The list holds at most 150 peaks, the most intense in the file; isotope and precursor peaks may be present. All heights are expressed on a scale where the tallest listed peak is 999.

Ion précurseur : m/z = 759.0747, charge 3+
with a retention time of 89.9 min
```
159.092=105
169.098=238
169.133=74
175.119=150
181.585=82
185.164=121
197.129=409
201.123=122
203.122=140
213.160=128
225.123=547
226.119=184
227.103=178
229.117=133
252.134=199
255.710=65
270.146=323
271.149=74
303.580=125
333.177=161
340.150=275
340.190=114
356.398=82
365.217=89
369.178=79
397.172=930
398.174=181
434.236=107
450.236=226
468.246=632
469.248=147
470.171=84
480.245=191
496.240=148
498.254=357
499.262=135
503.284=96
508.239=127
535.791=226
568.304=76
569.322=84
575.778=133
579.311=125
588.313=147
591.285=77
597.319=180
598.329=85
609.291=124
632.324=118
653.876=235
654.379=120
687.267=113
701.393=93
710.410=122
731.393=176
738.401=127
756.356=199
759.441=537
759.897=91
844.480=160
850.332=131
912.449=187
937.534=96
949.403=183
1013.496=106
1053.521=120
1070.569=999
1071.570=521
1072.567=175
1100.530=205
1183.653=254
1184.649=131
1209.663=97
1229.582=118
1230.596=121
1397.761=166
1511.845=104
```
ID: [Gln->pyro-Glu]-QLDGVPATIDVLPEIVEAVEGK
How sure: 0.99
Monoisotopic mass: 2274.1995 Da
Precursor mass error: +1.2 ppm
Matched intensity: 52%
Bond coverage: 12 of 21
Source protein: (S)-2-hydroxy-acid oxidase (HAO1, E1BC79)
Protein positions: 264-285
Order not shown by the fragments: Q1-L2, P6-I9, D10-V11, P13-E14, A18-V19, E20-K22
Annotation: y10 (1070.57); b4 (397.17); a5 (468.25); b2 (225.12); y10 M+1 (1071.57); a2 (197.13); internal-PATID (498.25); internal-PAT (270.15); b3 (340.15); y11 (1183.65); y10++ (535.79); internal-PAT-H2O (252.13); b4 M+1 (398.17); y7 (731.39); y10 M+2 (1072.57); y13 (1397.76); y3 (333.18); y8 (844.48); b5 (496.24); a5 M+1 (469.25); internal-PATID M+1 (499.26); y11 M+1 (1184.65); y6 (632.32); y5 (503.28); a4 (369.18); internal-PAT M+1 (271.15)

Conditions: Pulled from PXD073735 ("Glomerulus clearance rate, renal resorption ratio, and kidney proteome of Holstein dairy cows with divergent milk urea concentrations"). The sample was prepared from Bos taurus. The study asks why Holstein dairy cows with high milk urea concentrations have lower renal clearance of urea, uric acid and creatinine. It compares renal clearance and the kidney cortex and medulla proteome of 9 high-milk-urea cows with 9 low-milk-urea cows kept on the same diet. Sample details: strain: German Holstein; material: kidney cortex and medulla; medium: total mixed ration, 15% crude protein. Proteins were digested with trypsin. Data were collected on Q Exactive HF.